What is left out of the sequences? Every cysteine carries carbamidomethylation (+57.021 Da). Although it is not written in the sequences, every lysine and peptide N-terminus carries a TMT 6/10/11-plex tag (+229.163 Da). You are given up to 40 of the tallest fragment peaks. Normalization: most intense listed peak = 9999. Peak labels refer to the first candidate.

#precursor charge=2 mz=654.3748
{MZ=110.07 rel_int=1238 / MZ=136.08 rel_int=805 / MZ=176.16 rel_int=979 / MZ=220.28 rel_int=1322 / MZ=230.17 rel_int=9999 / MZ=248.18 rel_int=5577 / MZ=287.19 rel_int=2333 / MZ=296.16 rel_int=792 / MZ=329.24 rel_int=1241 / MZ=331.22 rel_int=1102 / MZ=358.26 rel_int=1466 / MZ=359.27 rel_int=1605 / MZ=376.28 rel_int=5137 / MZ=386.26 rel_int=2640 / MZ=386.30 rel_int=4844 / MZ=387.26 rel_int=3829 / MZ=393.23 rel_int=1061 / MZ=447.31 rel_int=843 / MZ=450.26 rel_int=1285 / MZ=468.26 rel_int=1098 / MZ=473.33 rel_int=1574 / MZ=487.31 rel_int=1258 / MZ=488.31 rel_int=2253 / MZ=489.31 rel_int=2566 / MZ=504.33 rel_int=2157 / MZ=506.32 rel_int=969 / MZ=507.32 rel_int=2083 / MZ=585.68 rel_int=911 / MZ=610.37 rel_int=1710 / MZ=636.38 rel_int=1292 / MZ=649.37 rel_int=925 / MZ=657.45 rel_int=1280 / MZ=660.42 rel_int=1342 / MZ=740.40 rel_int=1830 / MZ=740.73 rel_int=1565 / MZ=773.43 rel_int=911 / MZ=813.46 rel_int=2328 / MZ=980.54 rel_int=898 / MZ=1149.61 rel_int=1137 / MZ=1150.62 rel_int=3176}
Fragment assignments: immonium Y = 136.08 | whole tag = 230.17 | b1 = 331.22 | y1-H2O = 358.26 | y1 = 376.28 | y2 = 447.31 | y3 = 610.37
Potential peptides:
#1 TYGFYAK | 90%
Molecular formula: C58[13C]8H96N10[15N]2O15
Bonds covered: 4 of 6
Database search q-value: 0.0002
Observed mass: 1306.735 Da
Order not fixed by the main ion series: Y2-F4

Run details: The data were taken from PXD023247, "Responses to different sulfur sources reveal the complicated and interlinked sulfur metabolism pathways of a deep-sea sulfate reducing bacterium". Sample origin: Oceanidesulfovibrio marinus. The sample: run type: fraction series; strain: CS1; material: cells. Proteins were cut into peptides with trypsin. MS2 spectra: HCD, acquired on Q Exactive Plus.